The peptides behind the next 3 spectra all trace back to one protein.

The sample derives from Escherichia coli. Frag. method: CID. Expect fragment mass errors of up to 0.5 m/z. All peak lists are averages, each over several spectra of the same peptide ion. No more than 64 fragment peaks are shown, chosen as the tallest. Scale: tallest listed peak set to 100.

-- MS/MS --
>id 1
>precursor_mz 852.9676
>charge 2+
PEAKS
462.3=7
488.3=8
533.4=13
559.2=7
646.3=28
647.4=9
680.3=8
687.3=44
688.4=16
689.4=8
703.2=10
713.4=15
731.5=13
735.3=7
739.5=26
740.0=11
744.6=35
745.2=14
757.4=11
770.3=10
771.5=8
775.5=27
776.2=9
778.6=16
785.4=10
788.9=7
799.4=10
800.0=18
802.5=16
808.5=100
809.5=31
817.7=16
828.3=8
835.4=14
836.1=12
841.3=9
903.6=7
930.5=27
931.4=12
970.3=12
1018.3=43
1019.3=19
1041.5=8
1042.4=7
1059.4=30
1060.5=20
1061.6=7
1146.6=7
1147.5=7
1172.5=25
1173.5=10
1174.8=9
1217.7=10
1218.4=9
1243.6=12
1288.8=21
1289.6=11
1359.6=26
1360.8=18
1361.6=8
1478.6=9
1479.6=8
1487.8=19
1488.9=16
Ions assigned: 488.3 y5, 559.2 y6, 687.3 y7, 802.5 y8, 930.5 y10, 1059.4 y11, 1172.5 y12, 1243.6 y13, 739.5 y15^2, 788.9 y16^2, 462.3 b4, 533.4 b5, 646.3 b6, 775.5 b7, 903.6 b9, 1018.3 b10, 1146.6 b11, 1217.7 b12, 1288.8 b13, 1359.6 b14, 680.3 b14^2, 1487.8 b15, 744.6 b15^2, 808.5 b16^2, 785.4 y8-NH3, 841.3 y9-H2O, 1041.5 y11-H2O, 757.4 b7-H2O, 828.3 b8-H2O, 647.4 b6 13C, 688.4 y7 13C, 931.4 y10 13C, 1019.3 b10 13C, 1060.5 y11 13C, 1173.5 y12 13C, 1488.9 b15 13C
Peptide: KVYAAIEAGDKAAAQKA
Match confidence: near certain, 99%

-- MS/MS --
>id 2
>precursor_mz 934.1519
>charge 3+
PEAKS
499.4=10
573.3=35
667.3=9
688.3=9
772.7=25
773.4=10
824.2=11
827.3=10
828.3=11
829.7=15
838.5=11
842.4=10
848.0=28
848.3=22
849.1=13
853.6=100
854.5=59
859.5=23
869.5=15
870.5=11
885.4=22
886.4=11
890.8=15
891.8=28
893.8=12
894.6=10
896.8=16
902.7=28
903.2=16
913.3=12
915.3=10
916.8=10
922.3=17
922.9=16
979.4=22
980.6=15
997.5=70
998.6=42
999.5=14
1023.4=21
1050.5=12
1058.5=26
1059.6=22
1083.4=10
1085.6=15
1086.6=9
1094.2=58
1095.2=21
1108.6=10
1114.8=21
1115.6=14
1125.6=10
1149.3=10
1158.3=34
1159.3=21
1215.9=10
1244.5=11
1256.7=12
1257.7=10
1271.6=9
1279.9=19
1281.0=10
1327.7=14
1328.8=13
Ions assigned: 573.3 y5, 688.3 y6, 997.5 y9, 499.4 y9^2, 1125.6 y10, 824.2 y14^2, 859.5 y15^2, 1023.4 y18^2, 1058.5 y19^2, 1094.2 y20^2, 1158.3 y21^2, 1215.9 y22^2, 1244.5 y23^2, 1279.9 y24^2, 853.6 y24^3, 827.3 b9, 902.7 b17^2, 1114.8 b21^2, 1327.7 b25^2, 1108.6 y10-NH3, 667.3 b7-H2O, 772.7 y21^3 or b15^2, 1256.7 y11 or b23^2, 998.6 y9 13C
Peptide: IEAGDKAAAQKAFNEMQPIVDRQAAK
Match confidence: near certain, 99%

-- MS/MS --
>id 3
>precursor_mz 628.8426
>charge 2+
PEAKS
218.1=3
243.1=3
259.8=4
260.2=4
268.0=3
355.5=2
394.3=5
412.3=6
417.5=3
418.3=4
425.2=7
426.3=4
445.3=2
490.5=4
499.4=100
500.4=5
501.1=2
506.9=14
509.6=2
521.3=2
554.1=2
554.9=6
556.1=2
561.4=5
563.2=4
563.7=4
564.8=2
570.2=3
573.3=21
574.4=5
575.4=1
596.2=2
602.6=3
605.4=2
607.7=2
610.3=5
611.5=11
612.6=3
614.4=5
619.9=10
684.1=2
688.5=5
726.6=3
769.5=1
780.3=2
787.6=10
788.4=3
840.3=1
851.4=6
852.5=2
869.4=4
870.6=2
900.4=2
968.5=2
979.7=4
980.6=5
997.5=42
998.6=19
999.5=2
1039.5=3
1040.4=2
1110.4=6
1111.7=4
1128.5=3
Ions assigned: 218.1 y2, 573.3 y5, 787.6 y7, 394.3 y7^2, 900.4 y8, 997.5 y9, 499.4 y9^2, 260.2 b2, 968.5 b8, 1039.5 b9, 1110.4 b10, 243.1 b2-NH3, 619.9 p-H2O^2, 574.4 y5 13C, 788.4 y7 13C, 998.6 y9 13C, 1040.4 b9 13C
Peptide: MQPIVDRQAAK
Match confidence: near certain, 99%

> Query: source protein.
Small ribosomal subunit protein bS20 (rpsT, P0A7U7).

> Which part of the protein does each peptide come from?
KVYAAIEAGDKAAAQKA (34-50), IEAGDKAAAQKAFNEMQPIVDRQAAK (39-64), MQPIVDRQAAK (54-64).

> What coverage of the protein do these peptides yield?
31 of its 87 residues (36%).